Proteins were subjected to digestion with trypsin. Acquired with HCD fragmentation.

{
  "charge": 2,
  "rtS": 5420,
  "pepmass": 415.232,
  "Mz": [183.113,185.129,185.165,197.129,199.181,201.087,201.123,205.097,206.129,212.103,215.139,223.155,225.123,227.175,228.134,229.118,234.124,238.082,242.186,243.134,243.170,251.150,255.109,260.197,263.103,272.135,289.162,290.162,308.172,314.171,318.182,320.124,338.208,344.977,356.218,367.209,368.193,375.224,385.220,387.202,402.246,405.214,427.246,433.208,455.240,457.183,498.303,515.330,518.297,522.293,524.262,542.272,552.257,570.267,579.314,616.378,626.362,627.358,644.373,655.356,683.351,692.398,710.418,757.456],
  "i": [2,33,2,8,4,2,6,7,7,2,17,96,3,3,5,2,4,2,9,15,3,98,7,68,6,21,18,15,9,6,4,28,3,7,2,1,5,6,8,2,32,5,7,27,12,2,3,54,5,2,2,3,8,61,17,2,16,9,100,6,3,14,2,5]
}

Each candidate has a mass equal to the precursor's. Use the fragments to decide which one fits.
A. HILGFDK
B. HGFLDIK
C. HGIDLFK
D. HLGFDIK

The answer is HLGFDIK, option D. Matched b and y ions: 5 for A, 6 for B, 5 for C and 11 for D.

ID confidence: 99%
Fragment annotation: 251.15 b2 | 223.16 a2 | 260.20 y2 | 570.27 b5 | 320.12 int. GFD | 433.21 int. LGFD | 579.31 y5 | 290.16 y5++ | 692.40 y6 | 455.24 b4 | 242.19 y2-H2O | 308.17 b3 | 552.26 b5-H2O | 205.10 int. GF | 427.25 a4 | 263.10 int. FD | 655.36 a6 | 375.22 y3 | 201.12 int. DI-CO | 318.18 int. LGF | 542.27 a5 | 683.35 b6 | 243.17 y2-NH3 | 229.12 int. DI | 522.29 y4
Likely co-fragmented peptide: ALELLNR, 2+, precursor 414.75. Ions: 185.13 b2 | 289.16 y2 | 314.17 b3 | 402.25 y3 | 515.33 y4 | 644.37 y5 | 757.46 y6